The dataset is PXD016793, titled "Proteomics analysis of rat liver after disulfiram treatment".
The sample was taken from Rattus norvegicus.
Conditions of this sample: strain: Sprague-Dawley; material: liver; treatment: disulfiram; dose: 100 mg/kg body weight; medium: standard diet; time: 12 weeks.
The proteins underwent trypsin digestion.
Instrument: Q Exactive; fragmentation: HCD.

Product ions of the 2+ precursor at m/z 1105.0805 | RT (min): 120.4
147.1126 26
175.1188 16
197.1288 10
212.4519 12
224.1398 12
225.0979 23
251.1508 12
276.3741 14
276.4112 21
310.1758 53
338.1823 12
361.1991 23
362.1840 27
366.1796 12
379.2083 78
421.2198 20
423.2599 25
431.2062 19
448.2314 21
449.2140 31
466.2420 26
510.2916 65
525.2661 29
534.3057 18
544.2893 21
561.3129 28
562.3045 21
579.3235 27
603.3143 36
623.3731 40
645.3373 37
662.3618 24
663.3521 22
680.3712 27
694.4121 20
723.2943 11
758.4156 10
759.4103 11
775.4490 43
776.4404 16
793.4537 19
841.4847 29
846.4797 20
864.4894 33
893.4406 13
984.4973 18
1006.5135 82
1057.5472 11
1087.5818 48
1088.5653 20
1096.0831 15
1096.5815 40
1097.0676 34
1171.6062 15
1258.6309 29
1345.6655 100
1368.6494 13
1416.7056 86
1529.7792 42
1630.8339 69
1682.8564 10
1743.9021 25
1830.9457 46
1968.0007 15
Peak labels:
y1 147.1126
b2-H2O 224.1398
int(HS) 225.0979
int(LH) 251.1508
y2 310.1758
int(LHS) 338.1823
b3-H2O 361.1991
b3-NH3 362.1840
b3 379.2083
y3 423.2599
b4-H2O 448.2314
b4-NH3 449.2140
b4 466.2420
y4 510.2916
b5-H2O 561.3129
b5-NH3 562.3045
b5 579.3235
y5 623.3731
b6-H2O 662.3618
b6-NH3 663.3521
b6 680.3712
y6 694.4121
b7-H2O 775.4490
b7 793.4537
y7 841.4847
b8-H2O 846.4797
b8 864.4894
y18^2 984.4973
y9 1057.5472
prec-H2O^2 1096.0831
prec-H2O^2 iso1 1096.5815
y10 1171.6062
y11 1258.6309
y12 1345.6655
y13 1416.7056
y14 1529.7792
y15 1630.8339
b16-NH3 1682.8564
y16 1743.9021
y17 1830.9457
y18 1968.0007
Putative peptide: QLHSLTLASSNTDFALSLYK, probability 0.99
PTMs: none
Elemental formula: C99H157N25O32
Monoisotopic mass: 2208.1426 Da
Source protein: Serine protease inhibitor A3L (Serpina3l, P05544)
Position in protein: 39-58
Taxon: Rattus norvegicus